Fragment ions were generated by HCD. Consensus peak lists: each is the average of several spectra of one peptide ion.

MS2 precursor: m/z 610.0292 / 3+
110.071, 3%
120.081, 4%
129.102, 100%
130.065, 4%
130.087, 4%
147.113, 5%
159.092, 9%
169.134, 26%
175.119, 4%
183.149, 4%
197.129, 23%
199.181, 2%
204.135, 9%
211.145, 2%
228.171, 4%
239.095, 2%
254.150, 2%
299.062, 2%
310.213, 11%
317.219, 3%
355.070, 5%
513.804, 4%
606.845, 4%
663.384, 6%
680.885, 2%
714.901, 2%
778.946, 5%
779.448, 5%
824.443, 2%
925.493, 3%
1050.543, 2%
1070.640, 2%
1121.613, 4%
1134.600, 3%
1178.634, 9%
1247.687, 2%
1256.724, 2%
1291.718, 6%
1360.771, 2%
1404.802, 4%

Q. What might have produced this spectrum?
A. VKPVLLGPVTY[+44.9851]LWLGK
Estimated probability: 99%

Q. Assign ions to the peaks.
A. y1-H2O = 129.102; y1-NH3 = 130.087; y1 = 147.113; imm. W = 159.092; y2 = 204.135; b2-NH3 = 211.145; b2 = 228.171; int GPV = 254.150; int PVL = 310.213; y3 = 317.219; b11++ = 606.845; b12++ = 663.384; y6 = 824.443; y7 = 925.493; y9 = 1121.613; y10 = 1178.634; y11 = 1291.718; y12 = 1404.802

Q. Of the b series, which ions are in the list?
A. b2, b11 and b12.

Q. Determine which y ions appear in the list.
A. y1, y2, y3, y6, y7, y9, y10, y11 and y12.

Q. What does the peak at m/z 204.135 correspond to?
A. m/z 204.135 is due to y2, that is, the last 2 residues (GK), charge 1+.